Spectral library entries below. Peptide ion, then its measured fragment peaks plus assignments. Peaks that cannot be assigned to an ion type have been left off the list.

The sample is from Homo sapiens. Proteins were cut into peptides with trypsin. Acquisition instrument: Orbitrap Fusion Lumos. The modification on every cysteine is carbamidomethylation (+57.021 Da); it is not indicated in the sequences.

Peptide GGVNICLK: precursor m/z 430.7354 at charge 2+
[115.050,8] (b(2))
[129.102,37] (y(1)-H2O)
[130.086,14] (y(1)-NH3)
[133.042,10] (C(cam) immonium)
[147.112,28] (y(1))
[157.096,4] (int. GV)
[186.123,4] (a(3))
[196.108,2] (b(3)-H2O)
[200.139,15] (int. NI-CO)
[214.118,16] (b(3))
[228.134,13] (int. NI)
[242.186,3] (y(2)-H2O)
[246.126,14] (int. IC-CO)
[260.196,28] (y(2))
[271.140,2] (int. GVN)
[274.121,15] (int. IC)
[311.134,3] (b(4)-NH3)
[327.202,4] (int. VNI)
[328.161,4] (b(4))
[387.204,2] (int. ICL)
[388.164,24] (int. NIC)
[402.217,3] (y(3)-H2O)
[403.201,4] (y(3)-NH3)
[420.227,64] (y(3))
[441.246,2] (b(5))
[487.232,2] (int. VNIC)
[501.245,3] (int. NICL)
[533.311,37] (y(4))
[630.327,21] (y(5)-NH3)
[647.353,100] (y(5))
[746.419,8] (y(6))
Confidence in the match: 99%

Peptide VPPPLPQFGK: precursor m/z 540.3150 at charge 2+
[120.080,26] (F immonium)
[129.101,9] (y(1)-H2O)
[130.085,3] (y(1)-NH3)
[147.112,7] (y(1))
[167.118,2] (int. PP-CO)
[169.132,33] (a(2))
[183.148,3] (int. PL-CO)
[186.123,6] (y(2)-H2O)
[195.112,3] (int. PP)
[197.127,22] (b(2))
[204.134,2] (y(2))
[211.142,2] (int. PL)
[226.117,3] (int. PQ)
[294.180,3] (b(3))
[351.201,4] (y(3))
[393.728,6] (y(7)(2+))
[405.250,3] (int. PPPL)
[442.255,42] (y(8)(2+))
[490.781,42] (y(9)(2+))
[576.313,24] (y(5))
[680.372,3] (int. PPLPQF)
[689.395,3] (y(6))
[786.449,26] (y(7))
[883.501,100] (y(8))
[980.551,2] (y(9))
Confidence in the match: 99%

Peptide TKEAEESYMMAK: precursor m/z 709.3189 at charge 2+
[129.102,100] (y(1)-H2O)
[130.086,7] (y(1)-NH3)
[136.075,5] (Y immonium)
[147.112,15] (y(1))
[200.139,4] (y(2)-H2O)
[201.123,8] (y(2)-NH3)
[212.139,7] (b(2)-H2O)
[213.123,7] (b(2)-NH3)
[218.149,17] (y(2))
[230.149,30] (b(2))
[341.182,5] (b(3)-H2O)
[349.191,13] (y(3))
[359.193,17] (b(3))
[480.229,9] (y(4))
[559.267,4] (b(5))
[643.295,11] (y(5))
[658.794,7] (y(11)(2+))
[730.326,9] (y(6))
[859.363,9] (y(7))
[938.409,4] (b(8))
[988.408,13] (y(8))
[1059.448,30] (y(9))
[1069.444,5] (b(9))
[1170.482,10] (y(10)-H2O)
[1171.464,6] (y(10)-NH3)
[1188.487,50] (y(10))
Confidence in the match: 99%